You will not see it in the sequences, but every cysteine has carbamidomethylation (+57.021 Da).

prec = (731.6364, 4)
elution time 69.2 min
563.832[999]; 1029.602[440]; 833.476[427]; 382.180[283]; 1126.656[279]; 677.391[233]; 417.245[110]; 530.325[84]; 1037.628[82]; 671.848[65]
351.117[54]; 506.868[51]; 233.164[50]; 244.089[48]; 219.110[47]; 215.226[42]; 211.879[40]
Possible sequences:
* DKEGKVFYSITGQGADTPPVGVFIIER, tentative, 60%
* something else, tentative, 40%
Assigned peaks:
* 417.245 = y3
* 530.325 = y4
* 563.832 = y10²⁺
* 677.391 = y5
* 833.476 = y7
* 1029.602 = y9
* 1126.656 = y10

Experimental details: The sample was sourced from Homo sapiens. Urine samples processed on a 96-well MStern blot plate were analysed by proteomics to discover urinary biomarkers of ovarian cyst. Sample details: material: urine; method: MStern blot, Q Exactive, 75 min gradient, DDA. Proteolytic enzyme: trypsin. Fragmentation was done with HCD.